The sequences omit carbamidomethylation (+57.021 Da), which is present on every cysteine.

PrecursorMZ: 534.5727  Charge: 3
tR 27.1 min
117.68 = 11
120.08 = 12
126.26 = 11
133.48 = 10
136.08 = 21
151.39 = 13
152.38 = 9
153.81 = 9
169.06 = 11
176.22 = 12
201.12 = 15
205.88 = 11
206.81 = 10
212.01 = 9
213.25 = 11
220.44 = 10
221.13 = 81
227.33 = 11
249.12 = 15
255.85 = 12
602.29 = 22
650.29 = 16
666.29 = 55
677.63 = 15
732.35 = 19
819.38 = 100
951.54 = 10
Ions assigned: 666.29 y5 | 602.29 y5-CH4SO | 136.08 immonium Y
Candidate: YQGQMQSLSEQM(ox)R (uncertain) or YQGQM(ox)QSLSEQMR (outside chance)
Same sequence; the site is what is uncertain.

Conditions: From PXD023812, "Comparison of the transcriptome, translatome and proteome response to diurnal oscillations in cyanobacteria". Source organism: Synechocystis sp. PCC 6803 substr. GT-I. Conditions of this sample: strain: PCC 6803 substrain GT-I; material: cells; medium: BG-11; setting: turbidostat photobioreactor, artificial day-night light regime, 7% CO2. The protease used was trypsin. The spectra come from Q Exactive HF, and fragmentation was by HCD.